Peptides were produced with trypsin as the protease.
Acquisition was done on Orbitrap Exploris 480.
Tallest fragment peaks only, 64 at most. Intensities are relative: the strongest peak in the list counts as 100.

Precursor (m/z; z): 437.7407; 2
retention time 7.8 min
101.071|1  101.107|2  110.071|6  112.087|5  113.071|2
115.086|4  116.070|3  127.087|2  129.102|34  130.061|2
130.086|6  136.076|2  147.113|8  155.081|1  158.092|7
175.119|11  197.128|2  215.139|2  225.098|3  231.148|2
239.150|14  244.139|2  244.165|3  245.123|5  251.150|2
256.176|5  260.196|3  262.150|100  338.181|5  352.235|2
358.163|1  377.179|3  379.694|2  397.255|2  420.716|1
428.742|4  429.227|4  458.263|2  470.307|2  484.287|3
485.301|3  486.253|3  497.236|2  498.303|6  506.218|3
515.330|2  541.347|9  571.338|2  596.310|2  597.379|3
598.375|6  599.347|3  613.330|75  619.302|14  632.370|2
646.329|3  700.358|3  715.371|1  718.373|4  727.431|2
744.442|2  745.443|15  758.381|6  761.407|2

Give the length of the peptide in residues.
Its length is 7 residues.

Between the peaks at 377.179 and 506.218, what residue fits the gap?
Observed 129.039, residue mass 129.043, matched to glutamate (E).

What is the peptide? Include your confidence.
VRLEDSR
How sure: 98%
Runners-up: -

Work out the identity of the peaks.
imm(R-NH3): 112.087
y1-NH3: 158.092
y1: 175.119
b2-NH3: 239.150
y2-H2O: 244.139
y2-NH3: 245.123
b2: 256.176
y2: 262.150
b3-NH3: 352.235
y3: 377.179
y6-NH3^2+: 379.694
prec-NH3^2+: 429.227
a4: 470.307
b4: 498.303
y4: 506.218
b5: 613.330
y5: 619.302
b6: 700.358
y6-NH3: 758.381

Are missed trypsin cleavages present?
1, C-terminal to R2.